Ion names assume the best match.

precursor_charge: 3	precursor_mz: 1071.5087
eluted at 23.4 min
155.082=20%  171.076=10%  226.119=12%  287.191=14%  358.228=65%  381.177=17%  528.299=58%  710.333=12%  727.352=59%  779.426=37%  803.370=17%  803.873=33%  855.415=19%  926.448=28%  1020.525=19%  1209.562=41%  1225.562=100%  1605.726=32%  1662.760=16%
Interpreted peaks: y7 = 727.352, y9 = 855.415, y10 = 926.448, y13 = 1225.562, y17 = 1605.726, y17++ = 803.370, y18 = 1662.760, b1 = 287.191, b2 = 358.228, b4 = 528.299, b7 = 779.426, b10 = 1020.525, y7-NH3 = 710.333, internal GP = 155.082, internal P[Oxidation]G = 171.076, internal PQ = 226.119, internal PPGE = 381.177
Call: [TMT6plex]-GAP[Oxidation]GPPGPSGPQGFTGPPGEP[Oxidation]GEAGAP[Oxidation]GPMGPR
How sure: 0.30
Close rivals: none found

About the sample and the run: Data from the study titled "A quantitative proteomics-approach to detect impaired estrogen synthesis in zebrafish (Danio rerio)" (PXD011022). The sample originates from Danio rerio. The sample: material: testis; time: 21 days exposure. Digestion: trypsin. What were the spectra measured on? Q Exactive.